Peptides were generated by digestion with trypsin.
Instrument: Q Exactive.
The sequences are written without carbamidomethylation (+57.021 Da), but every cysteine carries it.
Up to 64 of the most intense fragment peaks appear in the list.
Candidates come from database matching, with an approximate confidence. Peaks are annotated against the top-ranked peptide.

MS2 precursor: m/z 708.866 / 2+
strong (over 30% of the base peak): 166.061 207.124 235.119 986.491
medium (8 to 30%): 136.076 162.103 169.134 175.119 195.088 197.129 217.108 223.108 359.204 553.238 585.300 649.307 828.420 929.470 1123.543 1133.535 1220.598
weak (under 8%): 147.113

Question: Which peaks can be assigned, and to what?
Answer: 169.13 -> a2+; 175.12 -> y1+; 195.09 -> int(HG); 197.13 -> b2+; 207.12 -> int(PH-CO); 235.12 -> int(PH); 359.20 -> y3+; 585.30 -> y5+; 828.42 -> y8+; 986.49 -> y10+; 1123.54 -> y11+; 1220.60 -> y12+

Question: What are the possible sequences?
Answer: {"PVPHGTGSVPESPR": "99%"}

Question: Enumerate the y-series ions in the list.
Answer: y1, y3, y5, y8, y10, y11 and y12.

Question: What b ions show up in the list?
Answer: b2.

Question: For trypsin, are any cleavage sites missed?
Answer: None present.

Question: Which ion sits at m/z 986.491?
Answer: That peak, m/z 986.491, is y10+: the last 10 residues (GTGSVPESPR), charge 1+.